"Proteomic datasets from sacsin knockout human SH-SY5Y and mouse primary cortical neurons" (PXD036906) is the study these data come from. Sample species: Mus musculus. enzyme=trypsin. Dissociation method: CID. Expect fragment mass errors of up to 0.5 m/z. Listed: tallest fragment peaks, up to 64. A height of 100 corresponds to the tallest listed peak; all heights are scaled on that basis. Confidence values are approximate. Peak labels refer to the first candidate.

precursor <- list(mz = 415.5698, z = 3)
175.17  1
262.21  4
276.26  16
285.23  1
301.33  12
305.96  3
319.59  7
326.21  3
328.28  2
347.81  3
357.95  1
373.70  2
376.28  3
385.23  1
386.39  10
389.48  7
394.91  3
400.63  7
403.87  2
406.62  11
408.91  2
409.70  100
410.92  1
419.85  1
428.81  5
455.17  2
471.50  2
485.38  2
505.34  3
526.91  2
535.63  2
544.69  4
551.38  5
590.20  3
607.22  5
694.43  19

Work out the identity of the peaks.
mz,ion
276.26,y2 +TR
694.43,y5 +SW[+31.9898]L
347.81,y5++
301.33,b1 +[+229.1629]-A
551.38,b3 +IH
428.81,b5++ +SW[+31.9898]
485.38,b6++ +L
526.91,b7-H2O++
386.39,a2
409.70,p-H2O+++

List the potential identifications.
[+229.1629]-AIHSW[+31.9898]LTR (confidence 90%)

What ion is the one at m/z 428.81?
It is b5++ at m/z 428.81: the first 5 residues (AIHSW), charge 2+.

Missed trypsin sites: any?
No.